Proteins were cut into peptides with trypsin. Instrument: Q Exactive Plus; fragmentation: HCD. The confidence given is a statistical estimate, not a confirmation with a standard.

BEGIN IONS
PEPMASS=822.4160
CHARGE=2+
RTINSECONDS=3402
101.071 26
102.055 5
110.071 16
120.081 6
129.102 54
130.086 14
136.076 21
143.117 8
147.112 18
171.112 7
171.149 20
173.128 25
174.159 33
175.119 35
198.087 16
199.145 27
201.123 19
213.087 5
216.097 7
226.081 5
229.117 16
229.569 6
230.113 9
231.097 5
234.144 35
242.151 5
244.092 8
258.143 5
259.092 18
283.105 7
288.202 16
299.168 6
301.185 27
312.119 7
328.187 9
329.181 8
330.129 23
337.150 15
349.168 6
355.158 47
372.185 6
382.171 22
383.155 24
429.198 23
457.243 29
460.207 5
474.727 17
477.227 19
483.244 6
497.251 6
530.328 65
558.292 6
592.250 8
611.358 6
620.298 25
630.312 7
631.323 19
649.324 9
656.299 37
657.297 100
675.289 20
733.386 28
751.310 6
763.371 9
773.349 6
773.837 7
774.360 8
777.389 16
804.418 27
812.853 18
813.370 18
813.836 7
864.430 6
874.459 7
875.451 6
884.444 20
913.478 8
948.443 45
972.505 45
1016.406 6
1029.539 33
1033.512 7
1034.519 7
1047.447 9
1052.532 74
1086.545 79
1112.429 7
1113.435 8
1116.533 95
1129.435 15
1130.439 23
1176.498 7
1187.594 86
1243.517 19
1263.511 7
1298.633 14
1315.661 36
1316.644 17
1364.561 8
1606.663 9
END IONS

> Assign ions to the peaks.
y1+ (175.119) | y5+ (620.298) | y6+ (733.386) | y7+ (804.418) | y8+ (875.451) | y9+ (972.505) | y10+ (1029.539) | y11+ (1086.545) | y12+ (1187.594) | y13+ (1315.661) | b3+ (216.097) | b4+ (329.181) | b5+ (457.243) | b6+ (558.292) | y13-NH3+ (1298.633) | y13-H2O++ (649.324) | b3-H2O+ (198.087) | a4+ (301.185) | int. SGI (258.143) | int. GIQ (299.168) | imm(Q) (101.071) | imm(E) (102.055)

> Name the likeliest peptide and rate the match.
ASGIQTGGPAALSQTER
Confidence: near certain
Also possible: none close

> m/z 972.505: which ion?
The peak at m/z 972.505 is the ion y9+, which here means the last 9 residues (PAALSQTER), charge 1+.

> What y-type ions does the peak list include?
y1, y5, y6, y7, y8, y9, y10, y11, y12 and y13.

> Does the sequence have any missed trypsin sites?
Missed cleavages: none.

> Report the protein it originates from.
UPF0178 protein VC_0881 (VC_0881, Q9KTM1), residues 117 to 133.